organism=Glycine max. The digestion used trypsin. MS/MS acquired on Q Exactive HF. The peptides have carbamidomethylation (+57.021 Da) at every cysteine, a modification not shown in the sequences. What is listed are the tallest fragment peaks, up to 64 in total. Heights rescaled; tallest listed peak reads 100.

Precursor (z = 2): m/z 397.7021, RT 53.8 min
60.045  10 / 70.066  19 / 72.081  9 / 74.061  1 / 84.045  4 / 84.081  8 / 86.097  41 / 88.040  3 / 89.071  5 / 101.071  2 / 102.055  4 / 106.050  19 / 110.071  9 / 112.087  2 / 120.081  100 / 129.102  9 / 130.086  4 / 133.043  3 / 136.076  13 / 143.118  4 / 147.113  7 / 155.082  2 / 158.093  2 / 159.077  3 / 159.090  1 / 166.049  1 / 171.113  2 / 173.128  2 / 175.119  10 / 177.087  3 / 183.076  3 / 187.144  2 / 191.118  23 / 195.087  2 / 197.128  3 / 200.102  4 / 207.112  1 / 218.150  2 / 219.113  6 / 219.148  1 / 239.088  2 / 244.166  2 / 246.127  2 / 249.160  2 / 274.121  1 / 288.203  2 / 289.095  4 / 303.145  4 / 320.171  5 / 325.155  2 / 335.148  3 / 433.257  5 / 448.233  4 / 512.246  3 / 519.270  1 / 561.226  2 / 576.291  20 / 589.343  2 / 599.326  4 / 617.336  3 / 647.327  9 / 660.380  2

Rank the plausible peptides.
FAGACLR - 99%

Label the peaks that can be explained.
86.097 [L/I immonium] | 112.087 [R-NH3 immonium] | 120.081 [F immonium] | 133.043 [C(cam) immonium] | 158.093 [y1-NH3] | 175.119 [y1] | 191.118 [a2] | 200.102 [internal AGA] | 219.113 [b2] | 246.127 [internal CL-CO] | 274.121 [internal CL] | 288.203 [y2] | 289.095 [internal GAC] | 448.233 [y3] | 519.270 [y4] | 576.291 [y5] | 647.327 [y6]